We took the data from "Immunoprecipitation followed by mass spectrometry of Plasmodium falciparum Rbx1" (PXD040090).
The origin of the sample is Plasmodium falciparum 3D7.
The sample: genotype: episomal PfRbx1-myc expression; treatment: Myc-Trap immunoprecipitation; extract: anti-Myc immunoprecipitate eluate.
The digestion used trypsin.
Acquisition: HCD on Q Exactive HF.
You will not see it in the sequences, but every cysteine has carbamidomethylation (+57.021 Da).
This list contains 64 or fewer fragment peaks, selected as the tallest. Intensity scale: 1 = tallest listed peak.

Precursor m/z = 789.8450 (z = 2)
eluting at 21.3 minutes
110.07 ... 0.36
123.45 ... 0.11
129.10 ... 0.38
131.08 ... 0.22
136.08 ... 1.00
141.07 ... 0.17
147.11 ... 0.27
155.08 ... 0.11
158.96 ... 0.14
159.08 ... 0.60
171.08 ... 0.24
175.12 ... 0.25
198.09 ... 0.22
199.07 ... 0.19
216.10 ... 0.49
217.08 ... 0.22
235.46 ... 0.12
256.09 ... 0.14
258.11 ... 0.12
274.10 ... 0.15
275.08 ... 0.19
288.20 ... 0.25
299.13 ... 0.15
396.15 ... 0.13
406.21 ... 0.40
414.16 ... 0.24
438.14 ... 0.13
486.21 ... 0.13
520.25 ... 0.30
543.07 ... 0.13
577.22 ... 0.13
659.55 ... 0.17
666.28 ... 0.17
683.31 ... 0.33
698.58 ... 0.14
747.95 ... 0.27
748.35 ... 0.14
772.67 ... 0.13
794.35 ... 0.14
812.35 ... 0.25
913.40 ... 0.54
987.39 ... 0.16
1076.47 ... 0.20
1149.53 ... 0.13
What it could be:
1. TGGTDAYTEYNCVK 99%
Modified residues: only the fixed ones
Monoisotopic mass: 1577.6668 Da
Error: +5.5 ppm
Share of listed intensity explained: 68%
Bond coverage: 9 of 13
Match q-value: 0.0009
Species: Plasmodium falciparum
Order not fixed by the main ion series: T1-G2, T4-A6, C12-V13
Fragment matches: Imm-Y (136.08); b2 (159.08); y7 (913.40); b3 (216.10); y3 (406.21); y1-H2O (129.10); y5 (683.31); y4 (520.25); y1 (147.11); y6 (812.35); b5-H2O (414.16); int(TD) (217.08); b3-H2O (198.09); a2 (131.08); y8 (1076.47); int(TD-H2O) (199.07); int(NC) (275.08); b7 (666.28); b2-H2O (141.07); b4-H2O (299.13); int(GTD) (274.10); y6-H2O (794.35); int(GTD-H2O) (256.09); int(YNC) (438.14)